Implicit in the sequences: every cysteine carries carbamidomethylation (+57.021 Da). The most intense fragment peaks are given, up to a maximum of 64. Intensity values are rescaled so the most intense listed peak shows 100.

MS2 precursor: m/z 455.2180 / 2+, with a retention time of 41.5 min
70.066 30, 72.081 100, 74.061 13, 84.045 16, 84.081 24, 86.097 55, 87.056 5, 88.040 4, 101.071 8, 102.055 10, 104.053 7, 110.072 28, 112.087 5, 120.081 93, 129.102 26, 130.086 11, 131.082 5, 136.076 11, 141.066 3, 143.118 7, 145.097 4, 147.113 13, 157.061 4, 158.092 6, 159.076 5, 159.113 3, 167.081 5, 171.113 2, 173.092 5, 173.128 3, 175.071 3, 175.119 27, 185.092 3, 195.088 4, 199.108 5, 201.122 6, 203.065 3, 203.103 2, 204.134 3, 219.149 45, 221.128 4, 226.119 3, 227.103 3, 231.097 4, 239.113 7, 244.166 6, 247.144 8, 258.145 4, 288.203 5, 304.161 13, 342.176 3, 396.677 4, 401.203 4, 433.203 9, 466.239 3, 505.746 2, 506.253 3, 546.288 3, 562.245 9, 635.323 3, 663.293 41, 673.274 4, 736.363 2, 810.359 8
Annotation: 72.081 [immonium V]; 74.061 [immonium T]; 84.045 [immonium E-H2O]; 102.055 [immonium E]; 112.087 [immonium R-NH3]; 120.081 [immonium F]; 158.092 [y1-NH3]; 175.119 [y1]; 203.103 [int TE-CO]; 219.149 [a2]; 231.097 [int TE]; 247.144 [b2]; 304.161 [y2]; 396.677 [y6-H2O++]; 433.203 [y3]; 562.245 [y4]; 663.293 [y5]; 810.359 [y6]
Interpretation: VFTEEER - 99%
Mods: none
Precursor mass error: -2.8 ppm
Intensity explained: 54%
Bonds covered: 6 of 6
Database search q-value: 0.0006
Stretches of unproven order: none

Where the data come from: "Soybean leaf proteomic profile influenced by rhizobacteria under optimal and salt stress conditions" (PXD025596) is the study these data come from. The origin of the sample is Glycine max. Peptides were produced with trypsin as the protease. Instrument = Q Exactive HF.